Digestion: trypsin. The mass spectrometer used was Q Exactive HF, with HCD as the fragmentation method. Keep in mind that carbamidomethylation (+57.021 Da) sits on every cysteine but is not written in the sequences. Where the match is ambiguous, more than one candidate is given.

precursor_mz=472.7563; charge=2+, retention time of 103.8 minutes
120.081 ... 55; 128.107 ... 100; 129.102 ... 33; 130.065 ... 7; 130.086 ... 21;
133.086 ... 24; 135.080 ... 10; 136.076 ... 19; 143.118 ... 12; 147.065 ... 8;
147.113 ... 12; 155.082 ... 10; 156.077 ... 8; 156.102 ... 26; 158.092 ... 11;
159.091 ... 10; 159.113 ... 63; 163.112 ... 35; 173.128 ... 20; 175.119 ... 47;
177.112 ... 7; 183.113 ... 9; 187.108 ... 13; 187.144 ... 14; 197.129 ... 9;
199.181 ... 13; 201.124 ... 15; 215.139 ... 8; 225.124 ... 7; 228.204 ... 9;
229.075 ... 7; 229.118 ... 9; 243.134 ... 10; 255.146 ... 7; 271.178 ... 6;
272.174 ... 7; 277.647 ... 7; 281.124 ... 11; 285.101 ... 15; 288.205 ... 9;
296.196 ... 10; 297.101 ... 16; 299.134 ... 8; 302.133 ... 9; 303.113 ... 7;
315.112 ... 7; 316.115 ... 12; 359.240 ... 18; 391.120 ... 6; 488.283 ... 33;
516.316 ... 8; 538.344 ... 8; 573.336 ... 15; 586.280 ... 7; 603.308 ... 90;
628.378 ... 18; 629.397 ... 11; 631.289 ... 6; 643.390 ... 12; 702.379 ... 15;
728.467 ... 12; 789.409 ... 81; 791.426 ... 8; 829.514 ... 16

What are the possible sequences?
#1 [Acetyl]-ISVDEALR, 0.90

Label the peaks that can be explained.
128.107 is a(1); 603.308 is y(5); 789.409 is y(7); 159.113 is internal SV-CO; 175.119 is y(1); 488.283 is y(4); 156.102 is b(1); 359.240 is y(3); 702.379 is y(6); 187.108 is internal SV; 316.115 is internal DEA; 158.092 is y(1)-NH3; 243.134 is b(2); 302.133 is internal SVD; 288.205 is y(2); 215.139 is a(2); 225.124 is b(2)-H2O; 271.178 is y(2)-NH3